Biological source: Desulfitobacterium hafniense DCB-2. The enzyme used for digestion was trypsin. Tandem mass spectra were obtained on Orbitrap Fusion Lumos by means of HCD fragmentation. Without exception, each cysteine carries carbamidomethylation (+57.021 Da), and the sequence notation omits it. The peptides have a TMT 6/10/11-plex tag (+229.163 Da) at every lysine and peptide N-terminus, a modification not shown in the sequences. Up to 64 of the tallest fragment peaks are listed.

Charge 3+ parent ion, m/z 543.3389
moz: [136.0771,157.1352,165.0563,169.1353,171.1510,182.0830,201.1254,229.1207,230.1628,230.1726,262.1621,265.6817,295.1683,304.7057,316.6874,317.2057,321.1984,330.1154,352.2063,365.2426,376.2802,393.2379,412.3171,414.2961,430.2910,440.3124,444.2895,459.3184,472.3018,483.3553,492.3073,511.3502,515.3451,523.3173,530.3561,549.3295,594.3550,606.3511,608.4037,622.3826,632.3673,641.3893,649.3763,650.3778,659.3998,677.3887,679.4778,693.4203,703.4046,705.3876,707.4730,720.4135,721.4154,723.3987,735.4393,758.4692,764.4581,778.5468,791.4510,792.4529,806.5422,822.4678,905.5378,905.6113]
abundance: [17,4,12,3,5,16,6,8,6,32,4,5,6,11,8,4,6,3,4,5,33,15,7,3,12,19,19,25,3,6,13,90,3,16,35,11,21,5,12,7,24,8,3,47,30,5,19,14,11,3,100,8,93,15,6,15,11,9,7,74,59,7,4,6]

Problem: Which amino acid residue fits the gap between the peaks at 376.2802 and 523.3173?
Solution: The gap amounts to 147.0371; the matching residue is methionine (M) with oxidation at residue mass 147.0354.

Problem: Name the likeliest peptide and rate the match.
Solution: PLAPVVVEAM(+15.99)K - 99%

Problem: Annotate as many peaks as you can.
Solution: [(230.1628, "y(2)-CH4SO²⁺"), (230.1726, "whole tag"), (262.1621, "y(2)²⁺"), (376.2802, "y(1)"), (412.3171, "a(2)"), (440.3124, "b(2)"), (459.3184, "y(2)-CH4SO"), (483.3553, "a(3)"), (511.3502, "b(3)"), (523.3173, "y(2)"), (530.3561, "y(3)-CH4SO"), (594.3550, "y(3)"), (608.4037, "b(4)"), (659.3998, "y(4)-CH4SO"), (679.4778, "a(5)"), (705.3876, "y(4)-H2O"), (707.4730, "b(5)"), (723.3987, "y(4)"), (758.4692, "y(5)-CH4SO"), (778.5468, "a(6)"), (806.5422, "b(6)"), (822.4678, "y(5)"), (905.6113, "b(7)")]

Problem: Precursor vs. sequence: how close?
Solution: Against the calculated m/z of 543.3334, the error is +10.1 ppm.

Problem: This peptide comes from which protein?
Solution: LL-diaminopimelate aminotransferase (dapL, Q18T09), residues 47 to 57.

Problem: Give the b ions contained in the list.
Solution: b2, b3, b4, b5, b6 and b7.

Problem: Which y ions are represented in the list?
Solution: y1, y2, y3, y4 and y5.